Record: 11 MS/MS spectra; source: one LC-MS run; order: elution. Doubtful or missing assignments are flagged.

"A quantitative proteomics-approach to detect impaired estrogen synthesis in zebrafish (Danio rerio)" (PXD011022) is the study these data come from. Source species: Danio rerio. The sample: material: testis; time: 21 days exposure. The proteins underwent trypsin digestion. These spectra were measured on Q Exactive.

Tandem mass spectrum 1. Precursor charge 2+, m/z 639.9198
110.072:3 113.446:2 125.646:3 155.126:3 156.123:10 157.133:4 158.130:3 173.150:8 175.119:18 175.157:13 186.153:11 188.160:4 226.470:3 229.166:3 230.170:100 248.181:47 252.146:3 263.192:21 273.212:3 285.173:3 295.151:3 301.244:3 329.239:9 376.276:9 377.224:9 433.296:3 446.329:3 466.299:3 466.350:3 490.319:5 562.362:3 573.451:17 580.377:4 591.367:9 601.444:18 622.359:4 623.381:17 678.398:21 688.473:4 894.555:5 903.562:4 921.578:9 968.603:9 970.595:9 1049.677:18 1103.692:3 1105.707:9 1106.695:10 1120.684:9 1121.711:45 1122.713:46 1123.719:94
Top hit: no confident match
Neutral mass: 1277.825 Da

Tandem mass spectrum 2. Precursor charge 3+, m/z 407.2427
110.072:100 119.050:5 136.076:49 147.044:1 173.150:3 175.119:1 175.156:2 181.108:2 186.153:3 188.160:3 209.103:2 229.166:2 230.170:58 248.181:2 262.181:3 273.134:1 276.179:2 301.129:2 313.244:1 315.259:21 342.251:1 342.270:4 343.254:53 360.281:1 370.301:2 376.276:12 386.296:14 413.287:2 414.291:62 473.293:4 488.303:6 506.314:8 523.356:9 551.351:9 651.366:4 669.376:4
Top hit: no confident match
Neutral mass: 1218.706 Da

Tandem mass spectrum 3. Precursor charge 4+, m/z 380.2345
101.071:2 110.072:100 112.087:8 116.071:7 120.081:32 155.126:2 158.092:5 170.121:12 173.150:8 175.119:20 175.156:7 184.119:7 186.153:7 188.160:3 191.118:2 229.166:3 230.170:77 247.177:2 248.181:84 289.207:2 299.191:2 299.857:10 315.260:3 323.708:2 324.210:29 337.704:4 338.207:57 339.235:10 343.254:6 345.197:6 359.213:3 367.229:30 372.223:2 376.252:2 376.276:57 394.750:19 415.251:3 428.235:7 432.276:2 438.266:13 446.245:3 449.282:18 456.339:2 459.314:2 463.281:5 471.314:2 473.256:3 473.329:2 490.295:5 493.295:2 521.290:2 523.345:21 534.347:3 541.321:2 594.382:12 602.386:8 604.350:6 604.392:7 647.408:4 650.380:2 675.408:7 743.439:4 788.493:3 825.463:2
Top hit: unknown
Neutral mass: 1516.909 Da

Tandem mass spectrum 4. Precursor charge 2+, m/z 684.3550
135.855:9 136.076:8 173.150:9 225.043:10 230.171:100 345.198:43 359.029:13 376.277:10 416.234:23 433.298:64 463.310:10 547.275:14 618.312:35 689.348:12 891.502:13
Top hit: no peptide assigned
Neutral mass: 1366.695 Da

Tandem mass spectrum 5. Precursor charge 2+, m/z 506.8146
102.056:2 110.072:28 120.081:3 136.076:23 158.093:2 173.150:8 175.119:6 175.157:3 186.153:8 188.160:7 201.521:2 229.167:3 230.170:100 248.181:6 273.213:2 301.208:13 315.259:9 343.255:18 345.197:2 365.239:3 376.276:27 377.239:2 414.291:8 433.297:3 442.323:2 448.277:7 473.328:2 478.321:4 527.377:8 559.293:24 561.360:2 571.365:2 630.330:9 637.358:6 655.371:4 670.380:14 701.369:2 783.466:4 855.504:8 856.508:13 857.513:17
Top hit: no confident match
Neutral mass: 1011.615 Da

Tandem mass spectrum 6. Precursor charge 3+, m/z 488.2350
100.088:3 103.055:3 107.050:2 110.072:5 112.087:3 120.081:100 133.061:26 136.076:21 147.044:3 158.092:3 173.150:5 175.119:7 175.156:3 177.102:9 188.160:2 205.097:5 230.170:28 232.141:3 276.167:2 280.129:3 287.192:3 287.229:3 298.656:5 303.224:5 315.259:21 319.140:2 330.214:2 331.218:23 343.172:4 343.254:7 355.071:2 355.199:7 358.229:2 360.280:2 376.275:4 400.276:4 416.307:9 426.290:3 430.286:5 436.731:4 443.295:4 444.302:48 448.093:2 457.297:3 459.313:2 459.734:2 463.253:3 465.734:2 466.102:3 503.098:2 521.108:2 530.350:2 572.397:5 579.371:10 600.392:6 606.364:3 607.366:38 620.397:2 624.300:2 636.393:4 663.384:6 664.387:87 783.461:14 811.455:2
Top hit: unidentified
Neutral mass: 1461.683 Da

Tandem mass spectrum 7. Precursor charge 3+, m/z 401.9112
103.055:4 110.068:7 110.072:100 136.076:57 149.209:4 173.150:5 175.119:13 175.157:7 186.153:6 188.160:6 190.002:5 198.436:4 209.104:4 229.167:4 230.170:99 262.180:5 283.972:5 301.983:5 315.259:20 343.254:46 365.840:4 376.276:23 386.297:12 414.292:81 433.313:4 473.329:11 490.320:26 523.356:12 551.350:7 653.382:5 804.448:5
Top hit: not identified
Neutral mass: 1202.712 Da

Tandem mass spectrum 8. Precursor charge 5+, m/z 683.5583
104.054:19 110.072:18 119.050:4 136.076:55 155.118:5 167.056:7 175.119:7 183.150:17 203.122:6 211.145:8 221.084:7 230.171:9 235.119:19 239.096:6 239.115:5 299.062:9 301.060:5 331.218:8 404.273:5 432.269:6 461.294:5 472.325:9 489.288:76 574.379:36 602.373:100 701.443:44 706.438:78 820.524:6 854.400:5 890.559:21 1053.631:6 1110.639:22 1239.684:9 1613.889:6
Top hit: unidentified
Neutral mass: 3412.755 Da
Seems to contain ions of: [TMT6plex]-TTGIVMDSGDGVTHTVPIYEGYALPHAILR, charge 5, m/z 683.36; its peaks: 175.12 = y1, 432.27 = b2, 472.33 = y4, 489.29 = b3, 602.37 = b4, 701.44 = b5, 706.44 = y6, 890.56 = y8, 1110.64 = y10, 1239.68 = y11

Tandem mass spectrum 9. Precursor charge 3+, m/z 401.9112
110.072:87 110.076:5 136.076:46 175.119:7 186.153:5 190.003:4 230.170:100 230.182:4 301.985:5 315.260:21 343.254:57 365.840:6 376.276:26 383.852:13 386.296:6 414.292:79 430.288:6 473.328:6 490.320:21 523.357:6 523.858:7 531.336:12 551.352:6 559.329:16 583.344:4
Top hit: no reliable match
Neutral mass: 1202.712 Da

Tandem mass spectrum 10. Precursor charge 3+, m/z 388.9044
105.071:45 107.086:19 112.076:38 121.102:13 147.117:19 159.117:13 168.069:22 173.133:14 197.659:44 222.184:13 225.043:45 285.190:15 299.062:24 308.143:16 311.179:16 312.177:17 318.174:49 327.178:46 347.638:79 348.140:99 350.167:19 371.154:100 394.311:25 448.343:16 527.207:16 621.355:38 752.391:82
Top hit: unknown
Neutral mass: 1163.691 Da

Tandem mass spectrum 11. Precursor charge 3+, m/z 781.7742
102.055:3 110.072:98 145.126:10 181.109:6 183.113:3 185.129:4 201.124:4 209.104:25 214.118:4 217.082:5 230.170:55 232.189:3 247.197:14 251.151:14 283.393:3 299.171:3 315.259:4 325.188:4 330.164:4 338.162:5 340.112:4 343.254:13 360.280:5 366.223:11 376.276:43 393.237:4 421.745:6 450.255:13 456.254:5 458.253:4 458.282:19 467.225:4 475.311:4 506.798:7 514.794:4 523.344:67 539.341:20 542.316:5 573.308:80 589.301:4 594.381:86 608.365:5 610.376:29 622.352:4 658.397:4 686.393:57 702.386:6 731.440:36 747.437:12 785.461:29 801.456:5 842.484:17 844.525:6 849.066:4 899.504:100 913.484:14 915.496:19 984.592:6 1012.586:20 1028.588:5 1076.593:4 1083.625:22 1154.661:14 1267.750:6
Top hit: none found
Neutral mass: 2342.301 Da